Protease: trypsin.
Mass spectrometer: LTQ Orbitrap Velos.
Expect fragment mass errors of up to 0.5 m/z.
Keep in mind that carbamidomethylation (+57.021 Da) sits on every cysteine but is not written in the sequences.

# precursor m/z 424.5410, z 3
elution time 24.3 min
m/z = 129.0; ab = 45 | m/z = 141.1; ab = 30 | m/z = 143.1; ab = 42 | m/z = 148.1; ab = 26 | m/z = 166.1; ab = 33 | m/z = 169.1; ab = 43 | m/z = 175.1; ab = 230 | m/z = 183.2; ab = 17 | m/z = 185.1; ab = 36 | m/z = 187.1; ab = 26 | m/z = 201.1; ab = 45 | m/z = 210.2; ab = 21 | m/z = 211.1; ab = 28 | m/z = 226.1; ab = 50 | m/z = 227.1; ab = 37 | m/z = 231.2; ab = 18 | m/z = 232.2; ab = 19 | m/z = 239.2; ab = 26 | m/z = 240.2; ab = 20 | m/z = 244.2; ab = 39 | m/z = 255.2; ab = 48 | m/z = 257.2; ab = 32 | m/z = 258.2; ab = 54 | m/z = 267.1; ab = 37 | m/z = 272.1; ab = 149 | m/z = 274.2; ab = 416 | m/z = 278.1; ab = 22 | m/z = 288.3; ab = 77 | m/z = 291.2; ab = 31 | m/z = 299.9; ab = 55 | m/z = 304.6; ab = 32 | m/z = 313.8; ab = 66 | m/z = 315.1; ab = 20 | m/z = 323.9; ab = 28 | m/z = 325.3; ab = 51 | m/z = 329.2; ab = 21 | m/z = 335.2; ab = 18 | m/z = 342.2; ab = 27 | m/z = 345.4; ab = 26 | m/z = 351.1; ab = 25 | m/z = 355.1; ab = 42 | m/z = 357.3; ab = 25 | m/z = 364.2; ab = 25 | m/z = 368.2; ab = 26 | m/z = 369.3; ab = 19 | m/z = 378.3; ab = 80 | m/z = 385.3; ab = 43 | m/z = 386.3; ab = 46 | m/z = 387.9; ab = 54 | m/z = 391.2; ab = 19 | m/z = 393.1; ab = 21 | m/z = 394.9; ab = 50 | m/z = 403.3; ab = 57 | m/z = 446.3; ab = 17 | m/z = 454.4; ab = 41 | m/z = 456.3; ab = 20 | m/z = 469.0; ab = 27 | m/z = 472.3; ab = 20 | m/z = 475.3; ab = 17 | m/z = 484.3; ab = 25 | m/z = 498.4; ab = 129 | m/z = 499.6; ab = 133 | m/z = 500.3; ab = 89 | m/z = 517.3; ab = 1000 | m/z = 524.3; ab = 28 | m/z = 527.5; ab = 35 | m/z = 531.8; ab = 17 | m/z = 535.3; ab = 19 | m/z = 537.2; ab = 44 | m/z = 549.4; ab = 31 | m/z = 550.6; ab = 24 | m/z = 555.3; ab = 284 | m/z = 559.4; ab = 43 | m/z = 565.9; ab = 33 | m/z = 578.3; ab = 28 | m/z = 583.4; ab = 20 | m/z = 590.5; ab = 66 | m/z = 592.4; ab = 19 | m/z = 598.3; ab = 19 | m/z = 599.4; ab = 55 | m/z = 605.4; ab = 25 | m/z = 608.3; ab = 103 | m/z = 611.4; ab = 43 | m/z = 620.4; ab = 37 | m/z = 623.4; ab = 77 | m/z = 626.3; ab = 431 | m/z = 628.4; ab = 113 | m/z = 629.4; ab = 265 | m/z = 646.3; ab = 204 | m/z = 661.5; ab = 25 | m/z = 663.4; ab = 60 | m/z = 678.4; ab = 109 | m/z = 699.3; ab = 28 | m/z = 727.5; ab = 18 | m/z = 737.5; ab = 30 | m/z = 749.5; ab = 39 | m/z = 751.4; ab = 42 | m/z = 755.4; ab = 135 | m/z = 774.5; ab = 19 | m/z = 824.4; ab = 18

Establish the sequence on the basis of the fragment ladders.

Precursor m/z = 424.5410, charge = 3+, neutral mass = 1270.601 Da.

y series (read from the C-terminus; start 19.018, water plus a proton):
y1 175.1: +156.1 = R
y2 274.2: +99.1 = V
y3 403.3: +129.1 = E
y4 517.3: +114.0 = N
y5 646.3: +129.0 = E
y? 774.5: +128.2 = a gap that fits K/Q, or A + G (order open)
Delta mass, final y ion to intact peptide (MH+): 497.1 = an open gap

b series, N-terminal residue first, counted from a proton (1.007):
b2 272.1: +271.1 = a gap that fits D + R (order open)
b4 498.4: +226.3 = a gap that fits E + P, or L/I + L/I (order open)
b5 555.3: +56.9 = G
b6 626.3: +71.0 = A
b7 755.4: +129.1 = E

The steps fix (271.1 Da)(226.3 Da)GAENEVR, where a mass stands for residues that they leave open.

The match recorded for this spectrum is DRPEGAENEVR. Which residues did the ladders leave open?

271.1 Da is DR, whose residues add up to 271.128.
226.3 Da is PE, whose residues add up to 226.095.
Total: 1270.590 Da calculated, 1270.601 Da from the precursor.

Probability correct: 0.99
Assigned peaks: 517.3 y4; 626.3 b6; 274.2 y2; 555.3 b5; 629.4 y5-NH3; 175.1 y1; 646.3 y5; 272.1 b2; 755.4 b7; 499.6 b9++; 498.4 b4; 608.3 b6-H2O; 403.3 y3; 255.2 b2-NH3; 244.2 a2; 774.5 y7